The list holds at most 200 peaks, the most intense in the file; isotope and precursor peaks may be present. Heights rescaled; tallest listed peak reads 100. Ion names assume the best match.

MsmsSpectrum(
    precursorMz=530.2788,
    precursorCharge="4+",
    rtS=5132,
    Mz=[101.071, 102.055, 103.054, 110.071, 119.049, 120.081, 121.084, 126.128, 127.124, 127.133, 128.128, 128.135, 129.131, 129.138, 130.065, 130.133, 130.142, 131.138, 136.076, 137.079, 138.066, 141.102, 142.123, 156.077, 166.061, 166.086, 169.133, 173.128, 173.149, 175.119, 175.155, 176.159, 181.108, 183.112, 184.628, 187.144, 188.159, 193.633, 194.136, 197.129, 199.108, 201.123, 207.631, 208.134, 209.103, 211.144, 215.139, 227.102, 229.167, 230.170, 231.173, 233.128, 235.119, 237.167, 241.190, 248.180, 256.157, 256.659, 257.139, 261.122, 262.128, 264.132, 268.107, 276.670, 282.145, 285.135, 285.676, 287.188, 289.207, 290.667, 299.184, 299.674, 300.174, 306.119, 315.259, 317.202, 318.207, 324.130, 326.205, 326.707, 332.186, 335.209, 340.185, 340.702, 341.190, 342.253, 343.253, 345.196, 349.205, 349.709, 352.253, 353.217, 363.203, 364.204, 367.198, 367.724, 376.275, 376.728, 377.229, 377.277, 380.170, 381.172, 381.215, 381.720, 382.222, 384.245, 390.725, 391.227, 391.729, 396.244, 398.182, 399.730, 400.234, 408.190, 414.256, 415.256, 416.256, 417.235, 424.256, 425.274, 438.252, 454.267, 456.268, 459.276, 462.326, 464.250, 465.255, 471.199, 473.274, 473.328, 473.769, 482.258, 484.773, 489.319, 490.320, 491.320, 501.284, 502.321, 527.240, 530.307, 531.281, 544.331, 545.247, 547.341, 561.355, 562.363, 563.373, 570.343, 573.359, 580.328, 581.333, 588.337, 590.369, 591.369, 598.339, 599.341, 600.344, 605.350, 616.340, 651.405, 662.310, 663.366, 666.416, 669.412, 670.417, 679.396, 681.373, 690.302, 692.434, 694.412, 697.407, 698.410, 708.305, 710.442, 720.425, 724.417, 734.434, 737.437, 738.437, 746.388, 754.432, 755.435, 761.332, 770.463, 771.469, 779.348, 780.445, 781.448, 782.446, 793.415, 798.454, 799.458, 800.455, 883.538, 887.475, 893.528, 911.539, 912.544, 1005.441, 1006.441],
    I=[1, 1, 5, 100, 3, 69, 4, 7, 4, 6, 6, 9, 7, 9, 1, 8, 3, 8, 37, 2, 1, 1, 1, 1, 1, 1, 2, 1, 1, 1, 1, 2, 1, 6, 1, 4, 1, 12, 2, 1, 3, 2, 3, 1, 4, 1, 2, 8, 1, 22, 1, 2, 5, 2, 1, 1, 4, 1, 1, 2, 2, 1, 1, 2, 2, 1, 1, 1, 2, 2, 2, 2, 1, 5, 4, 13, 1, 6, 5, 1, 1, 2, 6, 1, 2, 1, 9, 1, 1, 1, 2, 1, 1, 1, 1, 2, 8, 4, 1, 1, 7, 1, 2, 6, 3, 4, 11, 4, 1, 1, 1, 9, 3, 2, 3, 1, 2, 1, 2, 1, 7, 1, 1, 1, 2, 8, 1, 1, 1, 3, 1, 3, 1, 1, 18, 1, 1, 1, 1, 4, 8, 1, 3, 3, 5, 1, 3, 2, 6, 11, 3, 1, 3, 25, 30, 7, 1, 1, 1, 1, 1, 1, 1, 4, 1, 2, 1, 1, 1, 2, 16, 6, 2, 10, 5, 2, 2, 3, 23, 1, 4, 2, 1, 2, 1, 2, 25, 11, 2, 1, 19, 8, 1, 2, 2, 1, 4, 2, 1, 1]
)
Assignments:
376.275  y1
490.320  y2
561.355  y3
724.417  y4
887.475  y5
235.119  b2
398.182  b3
545.247  b4
708.305  b5
779.348  b6
1005.441  b8
544.331  y3-NH3
380.170  b3-H2O
527.240  b4-H2O
690.302  b5-H2O
761.332  b6-H2O
340.185  int PEL
408.190  int PYF
102.055  imm E
110.071  imm H
120.081  imm F
136.076  imm Y
230.170  whole tag
126.128  reporter ion
127.124  reporter ion
127.133  reporter ion
128.128  reporter ion
128.135  reporter ion
129.131  reporter ion
129.138  reporter ion
130.133  reporter ion
130.142  reporter ion
131.138  reporter ion
121.084  imm F iso1
137.079  imm Y iso1
231.173  whole tag iso1
341.190  int PEL iso1
377.277  y1 iso1
381.172  b3-H2O iso1
491.320  y2 iso1
1006.441  b8 iso1
Peptide call: HPYFYAPELLYYANK[TMT6plex] [95%]
Modifications: a TMT 6/10/11-plex tag on K15
Formula: C102[13C]4H145N20[15N]O25
Monoisotopic mass: 2117.0825 Da
Precursor error: +1.7 ppm
Share of listed intensity explained: 41%
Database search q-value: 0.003
Protein: Albumin (ALB, P02769)
Position in protein: 169-183
Measured neutral mass: 2117.086 Da

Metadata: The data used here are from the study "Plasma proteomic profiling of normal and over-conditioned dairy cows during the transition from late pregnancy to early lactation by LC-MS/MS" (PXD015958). Sample: Bos taurus. Recorded for this sample: strain: Holstein; material: blood plasma. Peptides were generated by digestion with trypsin. Spectra from Q Exactive Plus.